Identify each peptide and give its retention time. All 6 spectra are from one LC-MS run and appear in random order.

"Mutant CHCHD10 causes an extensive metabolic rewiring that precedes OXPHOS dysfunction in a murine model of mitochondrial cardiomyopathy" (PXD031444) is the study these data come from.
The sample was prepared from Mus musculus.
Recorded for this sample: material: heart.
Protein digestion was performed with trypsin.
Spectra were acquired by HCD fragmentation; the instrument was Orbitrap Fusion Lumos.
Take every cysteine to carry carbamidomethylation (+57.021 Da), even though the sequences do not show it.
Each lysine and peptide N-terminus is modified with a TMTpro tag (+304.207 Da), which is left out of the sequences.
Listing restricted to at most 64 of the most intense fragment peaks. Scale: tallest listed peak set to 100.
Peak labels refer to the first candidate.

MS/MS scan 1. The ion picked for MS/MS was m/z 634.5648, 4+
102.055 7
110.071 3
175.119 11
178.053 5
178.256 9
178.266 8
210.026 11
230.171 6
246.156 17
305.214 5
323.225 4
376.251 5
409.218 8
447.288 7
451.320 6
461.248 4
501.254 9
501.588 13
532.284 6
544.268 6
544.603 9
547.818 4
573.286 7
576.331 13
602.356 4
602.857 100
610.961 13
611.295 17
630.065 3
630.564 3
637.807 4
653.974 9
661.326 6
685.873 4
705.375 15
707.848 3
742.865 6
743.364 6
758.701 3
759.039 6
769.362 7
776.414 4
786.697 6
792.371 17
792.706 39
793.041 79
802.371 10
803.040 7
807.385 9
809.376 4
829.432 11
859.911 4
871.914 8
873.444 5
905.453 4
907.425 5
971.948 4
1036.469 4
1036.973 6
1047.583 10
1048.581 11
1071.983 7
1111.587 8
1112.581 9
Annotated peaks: 175.119 (y1), 461.248 (y4), 532.284 (y5), 661.326 (y6), 409.218 (y7²⁺), 573.286 (y10²⁺), 637.807 (y11²⁺), 501.254 (y13³⁺), 544.268 (y14³⁺), 610.961 (y16³⁺), 653.974 (y17³⁺), 376.251 (b1), 447.288 (b2), 576.331 (b3), 705.375 (b4), 776.414 (b5), 905.453 (b6), 859.911 (b13²⁺), 758.701 (b18³⁺), 742.865 (y13-NH3²⁺), 807.385 (y14-NH3²⁺), 871.914 (y15-NH3²⁺), 907.425 (y16-NH3²⁺), 971.948 (y17-NH3²⁺), 1036.469 (y18-NH3²⁺), 1071.983 (y19-NH3²⁺), 630.065 (precursor-H2O⁴⁺), 102.055 (immonium E), 305.214 (cleaved tag), 501.588 (y13³⁺ M+1), 544.603 (y14³⁺ M+1), 611.295 (y16³⁺ M+1), 743.364 (y13-NH3²⁺ M+1), 759.039 (b18³⁺ M+1), 1036.973 (y18-NH3²⁺ M+1)
Putative peptide: AAEEAEEAREQAEREAAQSR, 99%
RT: 39.0 min

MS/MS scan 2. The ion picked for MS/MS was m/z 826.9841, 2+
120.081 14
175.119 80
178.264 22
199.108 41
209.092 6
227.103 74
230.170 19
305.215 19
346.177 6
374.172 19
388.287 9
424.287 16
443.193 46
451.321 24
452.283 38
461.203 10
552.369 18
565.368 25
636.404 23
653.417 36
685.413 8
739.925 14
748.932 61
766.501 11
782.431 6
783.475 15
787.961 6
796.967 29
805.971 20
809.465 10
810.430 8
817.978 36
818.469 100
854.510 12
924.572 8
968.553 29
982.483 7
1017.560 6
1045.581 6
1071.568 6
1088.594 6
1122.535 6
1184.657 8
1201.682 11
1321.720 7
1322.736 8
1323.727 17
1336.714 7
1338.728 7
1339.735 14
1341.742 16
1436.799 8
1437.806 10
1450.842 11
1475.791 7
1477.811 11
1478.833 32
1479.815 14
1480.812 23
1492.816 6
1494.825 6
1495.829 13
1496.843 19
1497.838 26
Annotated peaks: 175.119 (y1), 685.413 (y6), 1017.560 (y9), 1088.594 (y10), 1201.682 (y11), 452.283 (b1), 565.368 (b2), 636.404 (b3), 783.475 (b4), 854.510 (b5), 968.553 (b6), 1322.736 (b10), 1478.833 (b11), 739.925 (b11²⁺), 782.431 (y7-NH3), 1071.568 (y10-NH3), 1184.657 (y11-NH3), 424.287 (a1), 1450.842 (a11), 817.978 (precursor-H2O²⁺), 818.469 (precursor-NH3²⁺), 120.081 (immonium F), 305.215 (cleaved tag)
Putative peptide: FLAFANPLSGRR, 99%
RT: 76.9 min

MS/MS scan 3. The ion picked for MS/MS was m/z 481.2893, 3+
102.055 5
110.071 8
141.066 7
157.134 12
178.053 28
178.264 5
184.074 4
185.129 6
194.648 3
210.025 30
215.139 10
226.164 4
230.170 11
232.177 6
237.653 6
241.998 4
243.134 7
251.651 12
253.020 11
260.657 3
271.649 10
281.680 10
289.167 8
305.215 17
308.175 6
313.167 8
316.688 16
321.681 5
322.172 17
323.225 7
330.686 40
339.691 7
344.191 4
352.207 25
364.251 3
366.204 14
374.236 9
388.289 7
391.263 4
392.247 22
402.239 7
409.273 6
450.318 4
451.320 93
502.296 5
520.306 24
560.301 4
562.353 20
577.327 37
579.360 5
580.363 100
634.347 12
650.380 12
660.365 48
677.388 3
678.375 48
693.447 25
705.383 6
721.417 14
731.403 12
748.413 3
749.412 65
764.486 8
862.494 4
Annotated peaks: 451.320 (y1), 226.164 (y1²⁺), 580.363 (y2), 693.447 (y3), 764.486 (y4), 392.247 (b1), 520.306 (b2), 577.327 (b3), 678.375 (b4), 749.412 (b5), 862.494 (b6), 562.353 (y2-H2O), 281.680 (y2-H2O²⁺), 374.236 (y4-NH3²⁺), 502.296 (b2-H2O), 560.301 (b3-NH3), 660.365 (b4-H2O), 731.403 (b5-H2O), 364.251 (a1), 650.380 (a4), 721.417 (a5), 157.134 (int AL-CO), 185.129 (int AL), 215.139 (int LE-CO), 243.134 (int LE), 102.055 (immonium E), 305.215 (cleaved tag)
Putative peptide: SQGTALEK, 99%
RT: 27.3 min

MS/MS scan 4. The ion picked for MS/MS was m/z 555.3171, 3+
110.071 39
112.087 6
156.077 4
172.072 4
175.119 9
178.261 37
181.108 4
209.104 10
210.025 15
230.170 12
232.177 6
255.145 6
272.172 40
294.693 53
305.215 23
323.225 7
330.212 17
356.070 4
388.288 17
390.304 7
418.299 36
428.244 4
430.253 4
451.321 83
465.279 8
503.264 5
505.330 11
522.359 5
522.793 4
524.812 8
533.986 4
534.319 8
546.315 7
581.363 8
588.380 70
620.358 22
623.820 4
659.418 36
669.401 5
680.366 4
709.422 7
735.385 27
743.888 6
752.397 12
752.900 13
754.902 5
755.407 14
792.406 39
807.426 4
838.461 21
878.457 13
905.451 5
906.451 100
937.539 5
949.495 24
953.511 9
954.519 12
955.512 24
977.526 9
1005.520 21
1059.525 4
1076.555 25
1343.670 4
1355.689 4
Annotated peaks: 451.321 (y1), 588.380 (y2), 294.693 (y2²⁺), 659.418 (y3), 330.212 (y3²⁺), 465.279 (y6²⁺), 522.793 (y7²⁺), 623.820 (y9²⁺), 418.299 (b1), 505.330 (b2), 620.358 (b3), 735.385 (b4), 792.406 (b5), 906.451 (b6), 1005.520 (b7), 1076.555 (b8), 1059.525 (b8-NH3), 390.304 (a1), 878.457 (a6), 977.526 (a7), 172.072 (int GN), 181.108 (int AH-CO), 209.104 (int AH), 110.071 (immonium H), 305.215 (cleaved tag)
Putative peptide: LSDDGNVAHK, 99%
RT: 26.3 min

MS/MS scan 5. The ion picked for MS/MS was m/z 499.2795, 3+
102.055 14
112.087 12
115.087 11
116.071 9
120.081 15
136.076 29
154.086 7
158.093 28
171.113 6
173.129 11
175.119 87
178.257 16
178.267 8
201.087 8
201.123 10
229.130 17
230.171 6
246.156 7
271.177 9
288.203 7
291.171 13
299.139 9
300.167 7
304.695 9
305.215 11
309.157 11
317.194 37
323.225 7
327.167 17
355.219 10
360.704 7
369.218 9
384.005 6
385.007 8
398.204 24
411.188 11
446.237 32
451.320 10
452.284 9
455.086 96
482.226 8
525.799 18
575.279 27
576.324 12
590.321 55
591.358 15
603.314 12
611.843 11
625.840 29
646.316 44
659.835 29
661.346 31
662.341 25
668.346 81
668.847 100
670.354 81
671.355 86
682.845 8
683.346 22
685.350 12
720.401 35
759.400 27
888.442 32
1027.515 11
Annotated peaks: 175.119 (y1), 246.156 (y2), 317.194 (y3), 446.237 (y4), 575.279 (y5), 646.316 (y6), 759.400 (y7), 888.442 (y8), 452.284 (b1), 304.695 (b2²⁺), 369.218 (b3²⁺), 525.799 (b6²⁺), 590.321 (b7²⁺), 625.840 (b8²⁺), 158.093 (y1-NH3), 229.130 (y2-NH3), 300.167 (y3-NH3), 1027.515 (y9-NH3), 591.358 (b2-NH3), 720.401 (b3-NH3), 360.704 (b3-NH3²⁺), 102.055 (immonium E), 112.087 (immonium R-NH3), 120.081 (immonium F), 305.215 (cleaved tag)
Putative peptide: FRELAEEAAR, 99%
RT: 44.8 min

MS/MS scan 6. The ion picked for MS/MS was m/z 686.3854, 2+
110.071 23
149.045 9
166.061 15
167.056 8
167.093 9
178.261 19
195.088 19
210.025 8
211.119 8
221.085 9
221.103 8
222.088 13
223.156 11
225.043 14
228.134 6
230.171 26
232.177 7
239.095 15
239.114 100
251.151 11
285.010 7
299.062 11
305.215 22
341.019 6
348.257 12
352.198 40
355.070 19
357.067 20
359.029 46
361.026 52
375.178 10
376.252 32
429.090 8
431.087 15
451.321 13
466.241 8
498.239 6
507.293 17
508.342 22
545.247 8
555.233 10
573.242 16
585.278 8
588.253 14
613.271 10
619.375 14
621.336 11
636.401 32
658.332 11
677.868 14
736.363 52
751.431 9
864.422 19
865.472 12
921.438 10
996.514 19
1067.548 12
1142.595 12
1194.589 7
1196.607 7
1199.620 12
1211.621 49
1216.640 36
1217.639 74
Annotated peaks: 451.321 (y1), 508.342 (y2), 636.401 (y3), 751.431 (y4), 865.472 (y5), 996.514 (y6), 376.252 (b1), 507.293 (b2), 621.336 (b3), 736.363 (b4), 864.422 (b5), 921.438 (b6), 619.375 (y3-NH3), 348.257 (a1), 677.868 (precursor-NH3²⁺), 305.215 (cleaved tag)
Putative peptide: AMNDQGK, 99%
RT: 19.7 min